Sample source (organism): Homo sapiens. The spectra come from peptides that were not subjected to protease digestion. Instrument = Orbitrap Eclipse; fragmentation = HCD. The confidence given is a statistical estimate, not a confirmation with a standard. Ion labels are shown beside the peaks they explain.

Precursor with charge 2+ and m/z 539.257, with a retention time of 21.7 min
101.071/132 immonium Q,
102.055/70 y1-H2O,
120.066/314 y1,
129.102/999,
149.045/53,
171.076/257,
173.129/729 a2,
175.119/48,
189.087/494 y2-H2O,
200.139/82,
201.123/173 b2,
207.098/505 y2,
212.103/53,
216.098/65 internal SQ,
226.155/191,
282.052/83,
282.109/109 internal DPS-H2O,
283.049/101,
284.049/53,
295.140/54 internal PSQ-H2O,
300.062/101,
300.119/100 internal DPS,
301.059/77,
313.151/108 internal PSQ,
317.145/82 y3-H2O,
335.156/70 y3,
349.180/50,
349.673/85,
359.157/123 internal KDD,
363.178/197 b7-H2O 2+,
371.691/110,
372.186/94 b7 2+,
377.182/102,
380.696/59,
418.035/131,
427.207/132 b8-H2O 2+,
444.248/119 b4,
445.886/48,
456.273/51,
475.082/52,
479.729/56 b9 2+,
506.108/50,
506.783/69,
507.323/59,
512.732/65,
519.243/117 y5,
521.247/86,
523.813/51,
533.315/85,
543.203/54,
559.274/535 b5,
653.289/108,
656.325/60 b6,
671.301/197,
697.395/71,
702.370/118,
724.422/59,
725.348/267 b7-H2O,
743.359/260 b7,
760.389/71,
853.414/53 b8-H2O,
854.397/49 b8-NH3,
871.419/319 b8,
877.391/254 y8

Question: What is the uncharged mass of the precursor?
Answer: Result 1076.499 Da; calc: (m/z − 1.00728) × 2.

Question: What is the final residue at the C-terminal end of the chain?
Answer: T = threonine.

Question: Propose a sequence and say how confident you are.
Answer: SLKDDPSQST [99%]

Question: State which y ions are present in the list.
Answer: y1, y2, y3, y5 and y8.

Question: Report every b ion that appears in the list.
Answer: b2, b4, b5, b6, b7, b8 and b9.

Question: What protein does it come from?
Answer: Immunoglobulin G-binding protein A (spa, P38507, Staphylococcus aureus), residues 128 to 137.

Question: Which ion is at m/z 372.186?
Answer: m/z: 372.186 | Ion: b7 2+ | Description: the first 7 residues (SLKDDPS), charge 2+